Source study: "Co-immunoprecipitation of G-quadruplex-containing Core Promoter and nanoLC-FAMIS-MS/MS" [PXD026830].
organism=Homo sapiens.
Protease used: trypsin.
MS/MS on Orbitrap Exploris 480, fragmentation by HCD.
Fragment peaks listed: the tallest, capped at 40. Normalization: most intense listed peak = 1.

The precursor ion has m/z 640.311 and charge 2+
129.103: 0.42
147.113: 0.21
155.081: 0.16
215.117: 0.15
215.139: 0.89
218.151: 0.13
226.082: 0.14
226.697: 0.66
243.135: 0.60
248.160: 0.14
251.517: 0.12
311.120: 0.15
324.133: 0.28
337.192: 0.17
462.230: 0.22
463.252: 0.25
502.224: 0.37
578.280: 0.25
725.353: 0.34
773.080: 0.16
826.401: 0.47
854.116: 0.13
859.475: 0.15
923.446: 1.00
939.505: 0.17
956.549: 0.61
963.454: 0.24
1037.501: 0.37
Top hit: IENPTFDSQTK, probability 99%
PTMs: none | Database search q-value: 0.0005 | Measured neutral mass: 1278.607 Da | Termini: one end was not made by the enzyme | Order not shown by the fragments: I1-E2, S8-Q9
Assigned peaks: 923.446 -> y8+; 215.139 -> a2+; 243.135 -> b2+; 826.401 -> y7+; 129.103 -> y1-H2O+; 1037.501 -> y9+; 725.353 -> y6+; 463.252 -> y4+; 578.280 -> y5+; 462.230 -> y8++; 147.113 -> y1+; 248.160 -> y2+